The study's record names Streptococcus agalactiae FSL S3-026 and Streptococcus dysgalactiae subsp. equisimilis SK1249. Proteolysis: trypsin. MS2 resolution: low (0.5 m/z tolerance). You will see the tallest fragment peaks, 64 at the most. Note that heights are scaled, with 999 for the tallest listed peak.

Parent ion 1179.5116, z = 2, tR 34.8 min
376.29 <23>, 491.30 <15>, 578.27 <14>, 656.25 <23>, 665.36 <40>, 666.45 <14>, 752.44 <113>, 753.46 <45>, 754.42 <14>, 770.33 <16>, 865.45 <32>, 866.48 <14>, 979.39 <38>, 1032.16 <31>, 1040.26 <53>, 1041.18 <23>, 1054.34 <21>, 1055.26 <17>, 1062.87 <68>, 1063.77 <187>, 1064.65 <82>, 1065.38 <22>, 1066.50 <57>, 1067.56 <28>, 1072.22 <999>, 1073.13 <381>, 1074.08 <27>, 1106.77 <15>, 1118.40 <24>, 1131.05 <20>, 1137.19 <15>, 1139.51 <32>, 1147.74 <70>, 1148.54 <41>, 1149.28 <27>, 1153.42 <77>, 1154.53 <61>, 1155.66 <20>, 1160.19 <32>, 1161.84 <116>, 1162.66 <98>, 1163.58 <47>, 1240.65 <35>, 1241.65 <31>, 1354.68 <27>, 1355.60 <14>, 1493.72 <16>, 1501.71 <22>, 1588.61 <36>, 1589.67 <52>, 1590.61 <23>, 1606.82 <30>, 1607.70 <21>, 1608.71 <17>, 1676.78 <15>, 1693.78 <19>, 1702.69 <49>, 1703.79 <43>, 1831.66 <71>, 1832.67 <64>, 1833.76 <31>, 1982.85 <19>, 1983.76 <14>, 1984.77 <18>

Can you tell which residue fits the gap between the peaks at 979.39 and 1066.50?
The peaks are 87.11 apart, matching serine (S) with residue mass 87.03.

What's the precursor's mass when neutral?
2357.009 Da, which is the difference m/z − 1.00728 multiplied by 2.

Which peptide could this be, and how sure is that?
SQPTIENSM[+15.9949]NSSSNLSSSDSAAK (strong)

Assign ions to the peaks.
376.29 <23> y4, 491.30 <15> y5, 578.27 <14> y6, 656.25 <23> b6, 665.36 <40> y7, 666.45 <14> y7 13C, 752.44 <113> y8 or b7-H2O, 753.46 <45> none, 754.42 <14> none, 770.33 <16> b7, 865.45 <32> y9, 866.48 <14> y9 13C, 979.39 <38> y10, 1032.16 <31> none, 1040.26 <53> none, 1041.18 <23> none, 1054.34 <21> none, 1055.26 <17> none, 1062.87 <68> none, 1063.77 <187> y21-NH3(2+), 1064.65 <82> none, 1065.38 <22> none, 1066.50 <57> y11, 1067.56 <28> y11 13C, 1072.22 <999> y21(2+), 1073.13 <381> none, 1074.08 <27> none, 1106.77 <15> none, 1118.40 <24> b10, 1131.05 <20> none, 1137.19 <15> none, 1139.51 <32> none, 1147.74 <70> none, 1148.54 <41> none, 1149.28 <27> none, 1153.42 <77> y12, 1154.53 <61> y12 13C, 1155.66 <20> none, 1160.19 <32> none, 1161.84 <116> none, 1162.66 <98> none, 1163.58 <47> none, 1240.65 <35> y13, 1241.65 <31> y13 13C, 1354.68 <27> y14, 1355.60 <14> y14 13C, 1493.72 <16> none, 1501.71 <22> y15, 1588.61 <36> none, 1589.67 <52> b15-NH3, 1590.61 <23> b15-NH3 13C, 1606.82 <30> b15, 1607.70 <21> b15 13C, 1608.71 <17> none, 1676.78 <15> none, 1693.78 <19> b16, 1702.69 <49> y17, 1703.79 <43> y17 13C, 1831.66 <71> y18, 1832.67 <64> y18 13C, 1833.76 <31> none, 1982.85 <19> b19, 1983.76 <14> b19 13C, 1984.77 <18> none

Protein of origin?
Aggregation promoting factor (cwlS, A0A0H1MGJ8, Streptococcus agalactiae), residues 90 to 112 (not unique: other genes encoding it, 3).